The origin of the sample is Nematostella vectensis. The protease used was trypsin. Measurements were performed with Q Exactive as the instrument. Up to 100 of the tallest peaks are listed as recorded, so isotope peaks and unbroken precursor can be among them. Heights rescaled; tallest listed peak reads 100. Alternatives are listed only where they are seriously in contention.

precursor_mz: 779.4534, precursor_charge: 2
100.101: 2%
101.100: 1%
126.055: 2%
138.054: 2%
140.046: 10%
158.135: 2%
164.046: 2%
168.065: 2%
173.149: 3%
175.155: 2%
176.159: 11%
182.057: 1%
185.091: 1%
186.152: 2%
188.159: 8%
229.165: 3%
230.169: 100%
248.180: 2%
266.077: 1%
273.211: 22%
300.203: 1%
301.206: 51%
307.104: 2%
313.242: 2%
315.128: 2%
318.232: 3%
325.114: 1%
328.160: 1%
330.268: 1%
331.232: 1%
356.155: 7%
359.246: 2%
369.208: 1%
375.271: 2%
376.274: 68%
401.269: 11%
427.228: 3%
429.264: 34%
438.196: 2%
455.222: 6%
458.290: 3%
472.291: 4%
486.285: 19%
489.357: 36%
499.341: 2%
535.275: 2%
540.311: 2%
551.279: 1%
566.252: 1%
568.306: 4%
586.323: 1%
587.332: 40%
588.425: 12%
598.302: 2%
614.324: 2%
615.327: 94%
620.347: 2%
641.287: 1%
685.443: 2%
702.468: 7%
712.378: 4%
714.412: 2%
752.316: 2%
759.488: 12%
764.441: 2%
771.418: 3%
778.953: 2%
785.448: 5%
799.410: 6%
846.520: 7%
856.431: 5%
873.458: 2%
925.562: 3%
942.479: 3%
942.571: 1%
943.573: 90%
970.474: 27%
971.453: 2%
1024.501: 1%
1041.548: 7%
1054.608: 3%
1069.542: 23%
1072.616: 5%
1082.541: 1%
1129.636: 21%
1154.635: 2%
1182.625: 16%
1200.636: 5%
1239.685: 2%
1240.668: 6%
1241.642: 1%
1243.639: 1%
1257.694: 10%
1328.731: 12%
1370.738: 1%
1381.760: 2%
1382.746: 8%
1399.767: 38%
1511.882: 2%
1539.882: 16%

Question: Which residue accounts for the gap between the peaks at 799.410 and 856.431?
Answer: The match is glycine (G): gap 57.021, residue mass 57.021.

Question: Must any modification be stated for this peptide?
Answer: Yes. Present: a TMT 6/10/11-plex tag on the N-terminus and a TMT 6/10/11-plex tag on K11.

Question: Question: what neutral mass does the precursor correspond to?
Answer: Subtract 1.00728 from the m/z and multiply the result by 2: 1556.892 Da.

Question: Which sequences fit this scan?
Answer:
#1 [TMT6plex]-AQGEPSGNVLK[TMT6plex] - 99%

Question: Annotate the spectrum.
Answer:
- y1, 376.274
- y2, 489.357
- y3, 588.425
- y4, 702.468
- y5, 759.488
- y6, 846.520
- y7, 943.573
- y7^2+, 472.291
- y8, 1072.616
- y9, 1129.636
- y10, 1257.694
- b1, 301.206
- b2, 429.264
- b3, 486.285
- b4, 615.327
- b5, 712.378
- b6, 799.410
- b7, 856.431
- b8, 970.474
- b9, 1069.542
- b10, 1182.625
- y1-17, 359.246
- y4-17, 685.443
- y7-18, 925.562
- y8-18, 1054.608
- y10-18, 1239.685
- y10-17, 1240.668
- y10-18^2+, 620.347
- b4-17, 598.302
- a1, 273.211
- a2, 401.269
- a3, 458.290
- a4, 587.332
- a6, 771.418
- a8, 942.479
- a9, 1041.548
- a10, 1154.635
- PS internal, 185.091
- QGE internal, 315.128
- PSGN internal, 356.155
- PSGNV internal, 455.222
- PSGNVL internal, 568.306
- whole tag, 230.169

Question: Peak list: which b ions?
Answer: b1, b2, b3, b4, b5, b6, b7, b8, b9 and b10.